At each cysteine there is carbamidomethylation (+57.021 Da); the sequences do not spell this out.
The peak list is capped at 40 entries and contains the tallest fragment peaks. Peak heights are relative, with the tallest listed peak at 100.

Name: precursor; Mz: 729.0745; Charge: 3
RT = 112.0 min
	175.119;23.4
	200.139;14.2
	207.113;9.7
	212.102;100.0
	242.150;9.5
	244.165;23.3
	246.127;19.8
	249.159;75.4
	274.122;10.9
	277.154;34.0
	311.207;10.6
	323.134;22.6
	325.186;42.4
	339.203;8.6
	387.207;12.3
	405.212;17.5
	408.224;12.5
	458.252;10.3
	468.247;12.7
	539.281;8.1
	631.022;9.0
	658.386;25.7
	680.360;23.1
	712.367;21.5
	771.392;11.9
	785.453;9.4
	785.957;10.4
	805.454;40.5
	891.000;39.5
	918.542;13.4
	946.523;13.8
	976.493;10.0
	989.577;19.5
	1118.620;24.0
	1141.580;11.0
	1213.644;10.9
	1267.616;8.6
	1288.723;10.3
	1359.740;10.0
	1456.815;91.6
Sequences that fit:
  YLQPNIPAGIEAIFGQTKPK 99%
Formula: C102H161N25O28
Error: +3.4 ppm
Matched intensity: 73%
Bond coverage: 11 of 19
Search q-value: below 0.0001
Source protein: beta-N-acetylhexosaminidase (BATR1942_19470, A0ABM5M3L6)
Protein positions: 591-610
Species: Bacillus atrophaeus
Observed mass: 2184.202 Da
Marked peaks:
ion	m/z
internal PN	212.102
internal LQ	242.150
y2	244.165
a2	249.159
b2	277.154
internal PNI	325.186
internal LQP	339.203
b3	405.212
internal PAGIE	468.247
internal PAGIEA	539.281
y6	658.386
b6-NH3	712.367
y15++	785.453
y15++ 13C	785.957
y7	805.454
y17++	891.000
y8	918.542
y18-NH3++	946.523
y9	989.577
y10	1118.620
y12	1288.723
y14	1456.815

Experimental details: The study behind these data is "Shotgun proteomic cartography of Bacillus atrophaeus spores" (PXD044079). The sample material stems from Bacillus atrophaeus ATCC 9372. Sample conditions: strain: ATCC 9372; material: spores; extract: SDS-PAGE single band, trypsin digest. Protease used: trypsin. Source instrument: Q Exactive HF.